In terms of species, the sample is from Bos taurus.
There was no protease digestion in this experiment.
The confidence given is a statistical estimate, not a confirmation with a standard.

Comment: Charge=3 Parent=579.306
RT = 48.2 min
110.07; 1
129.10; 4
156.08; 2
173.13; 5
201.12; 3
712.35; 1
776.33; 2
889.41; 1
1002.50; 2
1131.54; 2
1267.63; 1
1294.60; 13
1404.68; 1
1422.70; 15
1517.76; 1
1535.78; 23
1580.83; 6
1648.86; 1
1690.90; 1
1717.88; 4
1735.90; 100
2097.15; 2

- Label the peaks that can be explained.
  [(110.07, "immonium H"), (156.08, "y1"), (173.13, "a2"), (201.12, "b2"), (776.33, "y6"), (889.41, "y7"), (1002.50, "y8"), (1131.54, "y9"), (1294.60, "y10"), (1404.68, "y11-H2O"), (1422.70, "y11"), (1517.76, "y12-H2O"), (1535.78, "y12"), (1580.83, "b13"), (1648.86, "y13"), (1735.90, "parent")]

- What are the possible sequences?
  SIIKYELLYREGDH, probability 99%

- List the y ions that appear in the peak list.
  y1, y6, y7, y8, y9, y10, y11, y12 and y13.